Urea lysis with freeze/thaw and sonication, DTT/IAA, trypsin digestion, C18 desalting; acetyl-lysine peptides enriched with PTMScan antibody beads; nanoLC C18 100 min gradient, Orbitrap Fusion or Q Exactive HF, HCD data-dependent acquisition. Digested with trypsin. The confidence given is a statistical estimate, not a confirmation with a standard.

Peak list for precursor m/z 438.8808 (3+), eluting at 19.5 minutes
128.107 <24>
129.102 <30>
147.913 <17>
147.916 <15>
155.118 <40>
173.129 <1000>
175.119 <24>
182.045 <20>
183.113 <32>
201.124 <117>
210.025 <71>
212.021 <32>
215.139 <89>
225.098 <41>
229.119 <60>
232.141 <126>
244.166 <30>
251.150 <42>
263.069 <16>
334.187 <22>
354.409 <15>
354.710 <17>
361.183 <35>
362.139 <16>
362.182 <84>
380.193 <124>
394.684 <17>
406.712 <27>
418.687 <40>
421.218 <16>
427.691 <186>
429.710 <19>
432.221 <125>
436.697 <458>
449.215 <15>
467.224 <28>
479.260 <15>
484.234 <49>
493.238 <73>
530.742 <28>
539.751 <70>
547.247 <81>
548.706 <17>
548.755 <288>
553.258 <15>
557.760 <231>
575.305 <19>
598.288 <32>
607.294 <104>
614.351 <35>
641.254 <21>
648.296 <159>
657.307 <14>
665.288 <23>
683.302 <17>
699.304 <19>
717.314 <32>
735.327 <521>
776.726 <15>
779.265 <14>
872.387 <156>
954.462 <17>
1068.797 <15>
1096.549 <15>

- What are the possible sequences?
  TVEIHSTDAEGR [0.99]

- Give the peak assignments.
  173.13: a2 | 735.33: y7 | 436.70: y8^2+ | 548.76: y10-H2O^2+ | 557.76: y10^2+ | 427.69: y8-H2O^2+ | 648.30: y6 | 872.39: y8 | 232.14: y2 | 432.22: y4 | 380.19: internal EIH | 201.12: b2 | 607.29: y11^2+ | 362.18: internal EIH-H2O | 547.25: y5 | 493.24: y9^2+ | 229.12: internal VE | 484.23: y9-H2O^2+ | 251.15: internal IH | 225.10: internal HS | 361.18: y3 | 598.29: y11-H2O^2+ | 183.11: b2-H2O | 717.31: y7-H2O | 467.22: internal EIHS | 175.12: y1 | 954.46: b9 | 479.26: internal VEIH